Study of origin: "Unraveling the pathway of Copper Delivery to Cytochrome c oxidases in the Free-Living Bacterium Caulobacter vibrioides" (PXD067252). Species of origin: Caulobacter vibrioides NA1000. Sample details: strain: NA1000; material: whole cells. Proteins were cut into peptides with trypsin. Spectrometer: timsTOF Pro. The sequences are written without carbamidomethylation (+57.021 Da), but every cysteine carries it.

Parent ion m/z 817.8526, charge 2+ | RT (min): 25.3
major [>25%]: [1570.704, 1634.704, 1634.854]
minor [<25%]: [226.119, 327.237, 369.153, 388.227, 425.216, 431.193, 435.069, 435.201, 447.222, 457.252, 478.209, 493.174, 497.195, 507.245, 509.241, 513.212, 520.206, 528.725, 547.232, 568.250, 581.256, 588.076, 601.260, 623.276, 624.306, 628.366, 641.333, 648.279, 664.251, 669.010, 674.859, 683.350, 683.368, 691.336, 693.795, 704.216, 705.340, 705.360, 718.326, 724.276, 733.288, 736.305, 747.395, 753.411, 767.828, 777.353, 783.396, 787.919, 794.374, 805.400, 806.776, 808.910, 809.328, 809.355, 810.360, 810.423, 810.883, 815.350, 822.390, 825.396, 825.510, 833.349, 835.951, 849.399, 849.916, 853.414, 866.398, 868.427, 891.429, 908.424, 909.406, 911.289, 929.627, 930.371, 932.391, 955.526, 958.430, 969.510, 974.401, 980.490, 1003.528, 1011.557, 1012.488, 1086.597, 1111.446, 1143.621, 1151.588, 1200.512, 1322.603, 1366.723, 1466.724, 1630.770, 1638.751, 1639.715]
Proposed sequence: TFWENHDPTQGM[Oxidation]R
Confidence: 0.90
Theoretical neutral mass: 1633.6943 Da
Precursor mass error: -2.3 ppm
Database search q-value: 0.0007
Taxon: Caulobacter vibrioides
Peak identities:
b3	435.20
y6-64	641.33
b11-18(2+)	648.28
y11(2+)	693.80
y6	705.34
precursor-17(2+)	809.33
b6	815.35
b7	930.37
b9-17	1111.45
y10	1200.51
precursor	1634.70